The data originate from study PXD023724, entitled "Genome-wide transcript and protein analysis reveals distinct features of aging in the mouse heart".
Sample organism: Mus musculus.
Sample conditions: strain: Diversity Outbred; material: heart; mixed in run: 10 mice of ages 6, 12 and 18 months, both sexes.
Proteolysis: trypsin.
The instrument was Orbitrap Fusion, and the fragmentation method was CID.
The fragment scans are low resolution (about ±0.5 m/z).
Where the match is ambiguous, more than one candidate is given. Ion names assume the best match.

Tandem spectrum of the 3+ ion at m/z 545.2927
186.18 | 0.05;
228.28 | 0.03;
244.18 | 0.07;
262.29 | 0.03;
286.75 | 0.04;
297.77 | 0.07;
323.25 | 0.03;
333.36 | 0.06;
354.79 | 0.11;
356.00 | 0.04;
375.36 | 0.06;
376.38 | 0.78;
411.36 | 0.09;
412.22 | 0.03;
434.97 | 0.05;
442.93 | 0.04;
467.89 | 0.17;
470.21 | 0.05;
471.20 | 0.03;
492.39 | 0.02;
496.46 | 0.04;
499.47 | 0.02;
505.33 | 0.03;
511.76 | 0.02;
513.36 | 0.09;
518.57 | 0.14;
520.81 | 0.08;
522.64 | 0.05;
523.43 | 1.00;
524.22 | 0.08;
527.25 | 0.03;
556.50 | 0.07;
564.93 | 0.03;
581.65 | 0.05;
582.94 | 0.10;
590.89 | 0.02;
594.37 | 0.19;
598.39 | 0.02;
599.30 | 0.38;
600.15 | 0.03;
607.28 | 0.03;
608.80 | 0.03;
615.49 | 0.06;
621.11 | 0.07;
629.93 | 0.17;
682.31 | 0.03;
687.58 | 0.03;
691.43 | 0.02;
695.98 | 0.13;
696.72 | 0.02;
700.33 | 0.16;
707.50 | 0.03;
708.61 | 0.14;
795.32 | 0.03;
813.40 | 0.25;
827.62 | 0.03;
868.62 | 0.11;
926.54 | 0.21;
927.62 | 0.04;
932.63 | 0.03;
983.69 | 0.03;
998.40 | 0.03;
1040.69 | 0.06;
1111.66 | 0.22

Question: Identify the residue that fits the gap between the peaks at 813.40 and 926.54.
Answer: Observed difference: 113.14. Matching residue: leucine or isoleucine (L/I). Residue mass: 113.08.

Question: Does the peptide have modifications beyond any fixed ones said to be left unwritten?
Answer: Yes. Modification list: a TMT 6/10/11-plex tag on K13.

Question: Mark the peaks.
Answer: 376.38 y1, 523.43 y2, 262.29 y2^2, 594.37 y3, 297.77 y3^2, 708.61 y4, 354.79 y4^2, 411.36 y5^2, 467.89 y6^2, 518.57 y7^2, 582.94 y8^2, 695.98 y10^2, 244.18 b3, 470.21 b5, 599.30 b6, 700.33 b7, 813.40 b8, 926.54 b9, 1040.69 b10, 520.81 b10^2, 1111.66 b11, 556.50 b11^2, 629.93 b12^2, 691.43 y4-NH3, 323.25 b4-H2O, 682.31 b7-H2O, 600.15 b6+i, 927.62 b9+i

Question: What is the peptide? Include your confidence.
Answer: GADPEETILNAFK[TMT6plex] [secure, 99%]